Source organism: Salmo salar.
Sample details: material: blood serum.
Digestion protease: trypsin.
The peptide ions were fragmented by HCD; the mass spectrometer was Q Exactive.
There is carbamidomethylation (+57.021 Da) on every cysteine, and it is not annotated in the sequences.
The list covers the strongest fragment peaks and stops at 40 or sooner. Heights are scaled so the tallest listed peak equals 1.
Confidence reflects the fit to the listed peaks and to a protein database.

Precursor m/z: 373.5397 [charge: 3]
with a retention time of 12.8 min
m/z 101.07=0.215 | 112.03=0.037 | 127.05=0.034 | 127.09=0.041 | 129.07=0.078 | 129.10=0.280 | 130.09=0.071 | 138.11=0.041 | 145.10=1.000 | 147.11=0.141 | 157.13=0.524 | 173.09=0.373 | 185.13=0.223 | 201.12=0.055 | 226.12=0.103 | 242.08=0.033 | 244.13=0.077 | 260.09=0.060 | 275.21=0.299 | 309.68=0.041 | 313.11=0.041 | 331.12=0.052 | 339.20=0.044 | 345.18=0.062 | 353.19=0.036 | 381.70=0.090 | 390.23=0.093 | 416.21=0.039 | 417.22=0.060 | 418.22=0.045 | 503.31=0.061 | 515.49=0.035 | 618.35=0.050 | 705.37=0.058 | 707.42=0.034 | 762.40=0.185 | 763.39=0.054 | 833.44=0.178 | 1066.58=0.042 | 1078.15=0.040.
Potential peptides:
#1 TALAGSDIDKK: very high, 99%
Modified residues: none; Formula: C47H83N13O18; Matched intensity: 84%; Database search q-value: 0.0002
Explained peaks: internal-AG-CO 101.07 | internal-AG 129.07 | y1-H2O+ 129.10 | y1-NH3+ 130.09 | y2++ 138.11 | a2+ 145.10 | y1+ 147.11 | internal-AL-CO 157.13 | b2+ 173.09 | internal-AL 185.13 | internal-GSD-H2O 242.08 | internal-DK 244.13 | internal-GSD 260.09 | y2+ 275.21 | y5++ 309.68 | internal-AGSD 331.12 | b4-H2O+ 339.20 | y6++ 353.19 | y7++ 381.70 | y3+ 390.23 | y8++ 417.22 | y5+ 618.35 | y7+ 762.40 | y8+ 833.44